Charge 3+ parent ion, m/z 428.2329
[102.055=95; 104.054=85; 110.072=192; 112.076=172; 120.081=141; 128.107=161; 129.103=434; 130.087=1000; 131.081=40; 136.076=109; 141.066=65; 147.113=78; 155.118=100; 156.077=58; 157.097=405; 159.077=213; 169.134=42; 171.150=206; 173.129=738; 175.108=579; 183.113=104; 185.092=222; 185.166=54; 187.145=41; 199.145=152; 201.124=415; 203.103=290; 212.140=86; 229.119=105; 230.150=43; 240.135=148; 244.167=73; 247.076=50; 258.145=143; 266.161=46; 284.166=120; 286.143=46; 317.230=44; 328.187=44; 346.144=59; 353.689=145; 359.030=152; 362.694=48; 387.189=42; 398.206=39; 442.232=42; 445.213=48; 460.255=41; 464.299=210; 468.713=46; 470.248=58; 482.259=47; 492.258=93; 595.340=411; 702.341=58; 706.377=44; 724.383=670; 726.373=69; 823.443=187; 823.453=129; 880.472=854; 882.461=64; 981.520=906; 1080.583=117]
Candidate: KSMLYSLQAGGK [probable]
Modified residues: none | Precursor error: +1.4 ppm | Cleavages seen: 4 of 11 | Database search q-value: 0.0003 | Protein's organism: Bacillus subtilis | Residues whose order the peaks leave open: K1-L4, Y5-L7, Q8-A9
Fragment matches:
m/z 104.054: immonium M
m/z 129.103: y1-H2O+
m/z 130.087: y1-NH3+
m/z 131.081: y3++
m/z 136.076: immonium Y
m/z 147.113: y1+
m/z 460.255: b4+
m/z 823.443: b7+

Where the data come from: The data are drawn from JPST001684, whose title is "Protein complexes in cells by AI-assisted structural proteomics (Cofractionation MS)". The sample under study is from Bacillus subtilis subsp. subtilis str. 168. Experimental condition: strain: 168. enzyme=trypsin. The instrument in this experiment was Q Exactive.